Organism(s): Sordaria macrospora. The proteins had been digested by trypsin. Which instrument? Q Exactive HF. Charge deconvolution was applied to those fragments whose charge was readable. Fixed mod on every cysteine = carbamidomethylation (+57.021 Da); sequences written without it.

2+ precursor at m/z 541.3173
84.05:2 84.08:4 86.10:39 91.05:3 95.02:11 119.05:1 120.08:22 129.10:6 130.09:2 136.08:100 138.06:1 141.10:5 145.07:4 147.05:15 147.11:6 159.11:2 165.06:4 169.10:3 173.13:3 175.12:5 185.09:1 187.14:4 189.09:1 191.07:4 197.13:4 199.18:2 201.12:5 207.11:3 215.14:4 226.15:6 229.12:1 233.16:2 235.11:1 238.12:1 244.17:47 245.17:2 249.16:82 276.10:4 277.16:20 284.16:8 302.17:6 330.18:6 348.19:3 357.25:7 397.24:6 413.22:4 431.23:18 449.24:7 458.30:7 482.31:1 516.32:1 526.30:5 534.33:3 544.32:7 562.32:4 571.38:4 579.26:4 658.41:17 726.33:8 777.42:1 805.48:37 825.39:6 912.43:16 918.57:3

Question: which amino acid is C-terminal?
Lysine (K).

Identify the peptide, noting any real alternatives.
YLFSITLPK
Chance of being right: 99%

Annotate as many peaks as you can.
imm K-NH3 84.08; imm L/I 86.10; imm F 120.08; y1-H2O+ 129.10; y1-NH3+ 130.09; imm Y 136.08; y1+ 147.11; SI-CO internal 173.13; IT-CO internal 187.14; IT-H2O internal 197.13; SI internal 201.12; FS-CO internal 207.11; IT internal 215.14; y2-H2O+ 226.15; FS internal 235.11; y2+ 244.17; a2+ 249.16; b2+ 277.16; SIT-H2O internal 284.16; SIT internal 302.17; LFS-H2O internal 330.18; LFS internal 348.19; y3+ 357.25; FSIT internal 449.24; y4+ 458.30; y5+ 571.38; y6+ 658.41; y7+ 805.48; y8+ 918.57